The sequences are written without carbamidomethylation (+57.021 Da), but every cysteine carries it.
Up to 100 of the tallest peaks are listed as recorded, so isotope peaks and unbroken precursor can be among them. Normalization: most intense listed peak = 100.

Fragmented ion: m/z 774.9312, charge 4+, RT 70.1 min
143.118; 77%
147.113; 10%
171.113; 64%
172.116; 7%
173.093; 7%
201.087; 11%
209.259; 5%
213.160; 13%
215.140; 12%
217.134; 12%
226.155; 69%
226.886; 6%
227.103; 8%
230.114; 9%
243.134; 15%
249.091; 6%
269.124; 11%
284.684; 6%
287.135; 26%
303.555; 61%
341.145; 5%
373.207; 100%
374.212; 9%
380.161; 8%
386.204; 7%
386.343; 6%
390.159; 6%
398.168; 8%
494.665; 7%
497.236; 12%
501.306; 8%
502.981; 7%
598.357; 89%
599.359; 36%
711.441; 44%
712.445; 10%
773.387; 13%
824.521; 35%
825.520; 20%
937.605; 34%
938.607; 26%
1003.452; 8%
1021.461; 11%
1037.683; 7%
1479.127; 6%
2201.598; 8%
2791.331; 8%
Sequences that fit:
- VAEGTQVIELPFKGDDITM[+15.9949]VLILPKPEK	0.90
Chemical formula: C141H234N32O43S
Error: +4.2 ppm
Explained intensity: 78%
Cleavages seen: 8 of 27
Protein: Antithrombin-III (SERPINC1, A0A9L0S3J2)
Position in protein: 357-384
Order not shown by the fragments: V1-A2, E3-V20, P26-E27
Interpreted peaks:
147.113 y1
373.207 y3
501.306 y4
598.357 y5
711.441 y6
824.521 y7
937.605 y8
171.113 b2
143.118 a2
173.093 internal-AE-CO
201.087 internal-AE
213.160 internal-VI
215.140 internal-IT
226.155 internal-PK
227.103 internal-PE
230.114 internal-TQ
243.134 internal-IE
249.091 internal-TM[+15.9949]
269.124 internal-GTQ-H2O
287.135 internal-GTQ
386.204 internal-GTQV
172.116 b2 13C
374.212 y3 13C
599.359 y5 13C
712.445 y6 13C
825.520 y7 13C
938.607 y8 13C

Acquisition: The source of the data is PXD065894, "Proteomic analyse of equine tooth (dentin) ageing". Material from Equus caballus was analysed. Experimental condition: material: dentin. Digestion protease: trypsin. The measurements were made on Q Exactive HF.